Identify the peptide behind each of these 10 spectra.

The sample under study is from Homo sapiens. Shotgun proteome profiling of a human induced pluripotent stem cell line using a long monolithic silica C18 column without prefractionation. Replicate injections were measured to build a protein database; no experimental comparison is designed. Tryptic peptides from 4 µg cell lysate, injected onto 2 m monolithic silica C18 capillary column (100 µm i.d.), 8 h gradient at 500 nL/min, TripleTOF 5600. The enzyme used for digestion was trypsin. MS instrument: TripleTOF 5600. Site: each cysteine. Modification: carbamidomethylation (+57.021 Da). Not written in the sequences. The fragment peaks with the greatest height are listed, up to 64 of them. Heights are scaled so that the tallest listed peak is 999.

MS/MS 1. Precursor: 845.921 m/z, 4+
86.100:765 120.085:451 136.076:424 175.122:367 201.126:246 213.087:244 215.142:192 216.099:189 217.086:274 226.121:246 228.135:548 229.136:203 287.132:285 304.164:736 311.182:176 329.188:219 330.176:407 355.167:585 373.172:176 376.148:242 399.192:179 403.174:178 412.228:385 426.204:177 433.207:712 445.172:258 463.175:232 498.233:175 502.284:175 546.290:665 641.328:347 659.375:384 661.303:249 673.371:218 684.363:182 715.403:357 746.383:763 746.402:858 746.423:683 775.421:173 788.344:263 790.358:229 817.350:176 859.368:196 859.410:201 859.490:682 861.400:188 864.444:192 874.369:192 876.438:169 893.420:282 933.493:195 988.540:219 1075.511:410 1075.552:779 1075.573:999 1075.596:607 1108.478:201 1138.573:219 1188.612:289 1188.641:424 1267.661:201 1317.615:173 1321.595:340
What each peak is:
  175.12 y1+
  304.16 y2+
  433.21 y3+
  546.29 y4+
  659.38 y5+
  746.40 y6+
  859.49 y7+
  988.54 y8+
  1075.57 y9+
  1188.64 y10+
  228.14 b2+
  329.19 b3+
  1317.62 b12+
  287.13 y2-NH3+
  412.23 b4-H2O+
  788.34 b7-NH3+
  355.17 internal PQE
  426.20 internal PQEA
  136.08 imm. Y
Peptide call: VQTTPDYSPQEAFTNAITDLISELSLLEER - very likely
Calculated mass: 3379.6671 Da; Intensity explained: 41%

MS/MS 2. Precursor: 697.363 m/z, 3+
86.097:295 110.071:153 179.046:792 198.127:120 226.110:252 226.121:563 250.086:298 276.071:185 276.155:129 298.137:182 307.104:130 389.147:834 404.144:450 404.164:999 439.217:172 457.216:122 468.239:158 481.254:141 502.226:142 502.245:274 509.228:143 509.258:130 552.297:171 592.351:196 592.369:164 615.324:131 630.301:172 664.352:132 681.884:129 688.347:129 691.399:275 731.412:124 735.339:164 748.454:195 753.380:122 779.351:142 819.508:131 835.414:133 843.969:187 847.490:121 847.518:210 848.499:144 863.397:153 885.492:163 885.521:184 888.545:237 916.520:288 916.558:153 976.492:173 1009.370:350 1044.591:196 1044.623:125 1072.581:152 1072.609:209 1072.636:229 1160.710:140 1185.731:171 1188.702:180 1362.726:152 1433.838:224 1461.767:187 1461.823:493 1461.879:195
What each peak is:
  179.05 y1+
  250.09 y2+
  307.10 y3+
  404.16 y4+
  389.15 b3+
  502.23 b4+
  615.32 b5+
  681.88 b12++
  1461.82 b13+
  731.41 b13++
  843.97 b15++
  552.30 b10-H2O++
  592.35 internal PRPQL
  86.10 imm. L/I
Peptide call: LCDLLGVPRPQLVPQPGAC - near certain
Calculated mass: 2089.0813 Da; Intensity explained: 35%; Organism: Homo sapiens

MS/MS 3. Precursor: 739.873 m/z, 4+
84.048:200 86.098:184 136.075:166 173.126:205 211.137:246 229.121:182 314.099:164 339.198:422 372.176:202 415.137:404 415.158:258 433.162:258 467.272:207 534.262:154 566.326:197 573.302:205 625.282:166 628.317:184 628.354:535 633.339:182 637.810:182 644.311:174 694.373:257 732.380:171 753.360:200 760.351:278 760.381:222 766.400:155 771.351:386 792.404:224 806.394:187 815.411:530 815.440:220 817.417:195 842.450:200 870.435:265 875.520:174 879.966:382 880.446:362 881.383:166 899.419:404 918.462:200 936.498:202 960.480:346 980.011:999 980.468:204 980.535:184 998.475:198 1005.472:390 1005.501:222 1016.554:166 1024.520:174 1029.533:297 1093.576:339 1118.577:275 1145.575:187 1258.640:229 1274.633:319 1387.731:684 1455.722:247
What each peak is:
  732.38 y6+
  1016.55 y8+
  1145.58 y9+
  573.30 y9++
  1274.63 y10+
  637.81 y10++
  1387.73 y11+
  694.37 y11++
  815.44 y13++
  879.97 y14++
  936.50 y15++
  980.01 y16++
  1029.53 y17++
  1093.58 y18++
  433.16 b4+
  771.35 b7+
  899.42 b8+
  998.48 b9+
  314.10 b3-H2O+
  625.28 b6-H2O+
  753.36 b7-H2O+
  881.38 b8-H2O+
  980.47 b9-H2O+
  372.18 internal IEE
  86.10 imm. L/I
Peptide call: ESDTPLQQVSIEEILEEQRVEQQTK - very likely
Calculated mass: 2955.4673 Da; Intensity explained: 45%; Organism: Homo sapiens

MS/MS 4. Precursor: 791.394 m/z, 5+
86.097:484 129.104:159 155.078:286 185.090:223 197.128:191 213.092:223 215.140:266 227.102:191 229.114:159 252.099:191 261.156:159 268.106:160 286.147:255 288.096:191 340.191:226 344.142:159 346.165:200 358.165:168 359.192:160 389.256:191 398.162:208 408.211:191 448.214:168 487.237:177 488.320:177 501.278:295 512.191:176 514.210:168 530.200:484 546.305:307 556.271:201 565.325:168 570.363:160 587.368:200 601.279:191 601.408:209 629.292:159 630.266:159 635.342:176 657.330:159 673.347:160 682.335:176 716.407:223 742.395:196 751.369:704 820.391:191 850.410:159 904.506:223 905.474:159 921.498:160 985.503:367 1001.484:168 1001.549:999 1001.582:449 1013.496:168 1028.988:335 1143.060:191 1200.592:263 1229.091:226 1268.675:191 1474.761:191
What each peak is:
  587.37 y5+
  904.51 y8+
  1001.55 y9+
  501.28 y9++
  546.31 b4+
  716.41 b6+
  751.37 b12++
  985.50 b16++
  657.33 b16+++
  1028.99 b17++
  1143.06 b19++
  1229.09 b21++
  1200.59 b10-NH3+
  86.10 imm. L/I
Peptide call: RFLELGKEEDFHPELESLDGDLDPGLPSTEDVILK - very likely
Calculated mass: 3951.9630 Da; Intensity explained: 35%; Organism: Homo sapiens

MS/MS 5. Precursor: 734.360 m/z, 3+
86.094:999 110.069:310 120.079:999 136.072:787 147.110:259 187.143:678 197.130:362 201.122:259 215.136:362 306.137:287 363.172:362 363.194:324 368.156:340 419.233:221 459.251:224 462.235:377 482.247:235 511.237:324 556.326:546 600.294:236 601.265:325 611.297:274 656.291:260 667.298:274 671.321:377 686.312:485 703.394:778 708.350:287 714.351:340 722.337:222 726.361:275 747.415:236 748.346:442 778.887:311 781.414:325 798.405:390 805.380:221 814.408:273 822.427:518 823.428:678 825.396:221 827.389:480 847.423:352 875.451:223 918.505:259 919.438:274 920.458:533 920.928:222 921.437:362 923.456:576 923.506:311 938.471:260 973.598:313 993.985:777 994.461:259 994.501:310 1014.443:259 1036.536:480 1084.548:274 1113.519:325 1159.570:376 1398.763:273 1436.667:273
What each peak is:
  363.19 y3+
  781.41 y7+
  1084.55 y10+
  611.30 y11++
  827.39 y15++
  920.46 y17++
  993.99 y18++
  215.14 b2+
  419.23 b4+
  1436.67 y13-NH3+
  197.13 b2-H2O+
  187.14 a2+
  86.09 imm. L/I
  110.07 imm. H
  120.08 imm. F
Peptide call: LTFGESLMTHAMTFTAVSEK - very likely
Calculated mass: 2200.0544 Da; Intensity explained: 30%; Organism: Homo sapiens

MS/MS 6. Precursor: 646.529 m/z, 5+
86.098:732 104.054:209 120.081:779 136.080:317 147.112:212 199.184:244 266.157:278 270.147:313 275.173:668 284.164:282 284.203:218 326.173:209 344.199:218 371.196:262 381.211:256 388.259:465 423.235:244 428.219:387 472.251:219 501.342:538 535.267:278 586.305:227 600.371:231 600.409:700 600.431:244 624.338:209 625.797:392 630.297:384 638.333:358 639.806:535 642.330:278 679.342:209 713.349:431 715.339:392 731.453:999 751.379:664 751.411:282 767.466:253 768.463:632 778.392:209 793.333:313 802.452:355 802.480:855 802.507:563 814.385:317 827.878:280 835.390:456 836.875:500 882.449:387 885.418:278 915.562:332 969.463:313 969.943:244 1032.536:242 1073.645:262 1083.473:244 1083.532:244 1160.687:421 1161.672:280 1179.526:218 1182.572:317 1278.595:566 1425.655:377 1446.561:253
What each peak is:
  147.11 y1+
  275.17 y3+
  388.26 y4+
  501.34 y5+
  600.41 y6+
  731.45 y7+
  802.48 y8+
  915.56 y9+
  1073.65 y11+
  1160.69 y12+
  630.30 b5+
  1179.53 b10+
  1278.60 b11+
  639.81 b11++
  1425.66 b12+
  793.33 b13++
  836.88 b14++
  969.94 b17-NH3++
  199.18 a2+
  284.16 internal SPV
  344.20 internal MVL
  371.20 internal SPVS
  535.27 internal PSHNV
  86.10 imm. L/I
  104.05 imm. M
  120.08 imm. F
Peptide call: ILCQDNPSHNVFCSPVSISSALAMVLLGAK - near certain
Calculated mass: 3227.6141 Da; Intensity explained: 49%; Organism: Homo sapiens

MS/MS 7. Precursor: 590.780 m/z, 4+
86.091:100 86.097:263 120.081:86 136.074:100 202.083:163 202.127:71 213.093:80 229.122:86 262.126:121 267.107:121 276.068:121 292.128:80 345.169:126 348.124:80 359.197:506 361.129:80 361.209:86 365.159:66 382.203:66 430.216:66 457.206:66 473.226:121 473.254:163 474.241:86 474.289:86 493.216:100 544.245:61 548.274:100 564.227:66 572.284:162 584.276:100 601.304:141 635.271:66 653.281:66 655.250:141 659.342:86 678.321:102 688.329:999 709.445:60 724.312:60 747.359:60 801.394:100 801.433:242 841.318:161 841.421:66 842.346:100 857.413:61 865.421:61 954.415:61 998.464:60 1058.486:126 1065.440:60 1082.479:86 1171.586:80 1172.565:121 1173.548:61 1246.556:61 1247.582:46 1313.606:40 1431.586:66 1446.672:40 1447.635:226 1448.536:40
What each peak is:
  359.20 y3+
  473.23 y4+
  601.30 y5+
  688.33 y6+
  801.39 y7+
  998.46 y16++
  202.08 b2+
  1058.49 b8+
  584.28 y5-NH3+
  348.12 b3-NH3+
  86.10 imm. L/I
  136.07 imm. Y
Peptide call: SNYQLWHELCDLISQNPDK - very likely
Calculated mass: 2359.0903 Da; Intensity explained: 38%; Organism: Homo sapiens

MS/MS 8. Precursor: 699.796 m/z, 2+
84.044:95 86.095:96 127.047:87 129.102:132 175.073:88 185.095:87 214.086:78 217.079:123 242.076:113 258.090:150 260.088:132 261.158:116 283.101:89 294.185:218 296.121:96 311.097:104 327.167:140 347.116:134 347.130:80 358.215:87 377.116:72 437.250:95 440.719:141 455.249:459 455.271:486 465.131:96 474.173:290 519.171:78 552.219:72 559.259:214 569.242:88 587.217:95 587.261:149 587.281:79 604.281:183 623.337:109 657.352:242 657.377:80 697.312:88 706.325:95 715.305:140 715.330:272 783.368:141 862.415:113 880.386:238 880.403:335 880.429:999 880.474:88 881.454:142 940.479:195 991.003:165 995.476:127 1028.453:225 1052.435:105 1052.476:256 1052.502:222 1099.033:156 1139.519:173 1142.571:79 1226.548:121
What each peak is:
  294.19 y2+
  623.34 y5+
  783.37 y6+
  880.43 y7+
  440.72 y7++
  1052.48 y9+
  1139.52 y10+
  1226.55 y11+
  260.09 b3+
  347.12 b4+
  519.17 b6+
  129.10 y1-H2O+
  862.42 y7-H2O+
  242.08 b3-H2O+
  377.12 internal CTD
  86.10 imm. L/I
Peptide call: GDSSGDPCTDLFK - near certain
Calculated mass: 1397.5769 Da; Intensity explained: 31%; Organism: Homo sapiens

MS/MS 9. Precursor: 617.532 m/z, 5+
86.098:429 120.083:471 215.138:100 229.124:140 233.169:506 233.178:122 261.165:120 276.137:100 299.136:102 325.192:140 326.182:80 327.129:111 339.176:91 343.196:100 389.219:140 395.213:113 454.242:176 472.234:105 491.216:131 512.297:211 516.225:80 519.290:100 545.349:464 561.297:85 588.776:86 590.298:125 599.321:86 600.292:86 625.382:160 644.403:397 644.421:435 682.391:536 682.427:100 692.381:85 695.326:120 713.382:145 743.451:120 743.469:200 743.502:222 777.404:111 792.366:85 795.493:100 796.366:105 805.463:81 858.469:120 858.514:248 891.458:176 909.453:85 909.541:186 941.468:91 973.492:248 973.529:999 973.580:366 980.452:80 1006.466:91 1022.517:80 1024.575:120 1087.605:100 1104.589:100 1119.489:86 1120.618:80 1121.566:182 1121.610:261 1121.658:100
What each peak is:
  512.30 y4+
  625.38 y5+
  682.39 y6+
  795.49 y7+
  909.54 y8+
  1121.61 y10+
  561.30 y10++
  215.14 b2+
  343.20 b3+
  713.38 b6+
  1104.59 y10-NH3+
  325.19 b3-H2O+
  973.49 b17-NH3++
  327.13 internal PDN
  86.10 imm. L/I
Peptide call: LTQLQELDLSNNHLETLPDNLGLSHLR - very likely
Calculated mass: 3082.6047 Da; Intensity explained: 26%; Organism: Homo sapiens

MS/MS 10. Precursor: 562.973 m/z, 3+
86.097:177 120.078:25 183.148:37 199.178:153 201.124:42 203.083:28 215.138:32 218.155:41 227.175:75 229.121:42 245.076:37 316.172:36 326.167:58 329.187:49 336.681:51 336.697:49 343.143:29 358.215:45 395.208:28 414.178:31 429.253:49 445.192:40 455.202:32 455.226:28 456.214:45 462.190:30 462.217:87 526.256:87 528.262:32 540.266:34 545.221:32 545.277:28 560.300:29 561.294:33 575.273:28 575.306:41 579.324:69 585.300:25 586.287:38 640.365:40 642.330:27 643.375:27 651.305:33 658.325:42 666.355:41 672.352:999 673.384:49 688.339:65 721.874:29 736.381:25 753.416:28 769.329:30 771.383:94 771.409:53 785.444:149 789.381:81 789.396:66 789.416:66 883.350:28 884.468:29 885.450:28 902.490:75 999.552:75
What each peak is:
  462.22 y4+
  575.31 y5+
  672.35 y6+
  336.68 y6++
  785.44 y7+
  999.55 y9+
  227.18 b2+
  358.22 b3+
  429.25 b4+
  560.30 b5+
  688.34 b6+
  789.40 b7+
  902.49 b8+
  201.12 y2-NH3+
  329.19 y3-H2O+
  445.19 y4-NH3+
  721.87 y13-H2O++
  771.38 b7-H2O+
  884.47 b8-H2O+
  885.45 b8-NH3+
  199.18 a2+
  203.08 internal MA
  215.14 internal TL
  245.08 internal DE
  326.17 internal PID
  86.10 imm. L/I
Peptide call: LIMAMQTLIPIDEAK - near certain
Calculated mass: 1685.9096 Da; Intensity explained: 65%; Organism: Homo sapiens